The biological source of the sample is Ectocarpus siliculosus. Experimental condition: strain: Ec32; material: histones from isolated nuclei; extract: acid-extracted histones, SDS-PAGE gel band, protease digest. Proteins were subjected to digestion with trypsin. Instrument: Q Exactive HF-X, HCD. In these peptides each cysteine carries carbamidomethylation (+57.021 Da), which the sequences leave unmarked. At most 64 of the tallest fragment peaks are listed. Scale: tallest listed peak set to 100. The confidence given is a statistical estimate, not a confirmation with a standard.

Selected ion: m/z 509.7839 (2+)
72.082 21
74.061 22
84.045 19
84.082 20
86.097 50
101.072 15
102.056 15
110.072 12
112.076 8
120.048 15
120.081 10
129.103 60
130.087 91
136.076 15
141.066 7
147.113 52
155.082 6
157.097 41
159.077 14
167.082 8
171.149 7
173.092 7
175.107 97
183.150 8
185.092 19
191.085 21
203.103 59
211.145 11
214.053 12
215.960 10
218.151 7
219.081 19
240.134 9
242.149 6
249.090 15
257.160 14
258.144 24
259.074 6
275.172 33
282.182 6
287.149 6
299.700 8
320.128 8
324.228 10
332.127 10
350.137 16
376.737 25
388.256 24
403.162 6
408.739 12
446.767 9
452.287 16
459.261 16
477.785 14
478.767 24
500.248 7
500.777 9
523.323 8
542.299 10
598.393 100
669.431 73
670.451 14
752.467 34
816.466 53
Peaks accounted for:
598.393 y5
175.107 a2
130.087 y1-NH3
669.431 y6
129.103 y1-H2O
203.103 b2
816.466 y7
147.113 y1
86.097 imm(L/I)
752.467 y7-CH4SO
275.172 y2
376.737 y7-CH4SO 2+
258.144 y2-NH3
388.256 y3
74.061 a1
191.085 int M(+15.99)A-CO
84.082 imm(K-NH3)
219.081 int M(+15.99)A
84.045 imm(Q-NH3)
185.092 b2-H2O
459.261 y8 2+
350.137 b3
452.287 int PLLQ
101.072 imm(Q)
249.090 int TM(+15.99)
477.785 prec-CH4SO 2+
257.160 y2-H2O
408.739 y7 2+
211.145 int PL
332.127 b3-H2O
324.228 int PLL
500.777 prec-H2O 2+
183.150 int PL-CO
299.700 y5 2+
320.128 int TM(+15.99)A
242.149 int LQ
282.182 int APL
403.162 b4-H2O
Likeliest peptide: TTM(+15.99)APLLQK (99%)
Mods: oxidation on M3 | Formula: C44H79N11O14S | Theoretical neutral mass: 1017.5529 Da | Precursor mass error: +0.4 ppm | Share of listed intensity explained: 78% | Cleavages seen: 7 of 8 | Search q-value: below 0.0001 | Species: Ectocarpus siliculosus | Precursor neutral mass: 1017.553 Da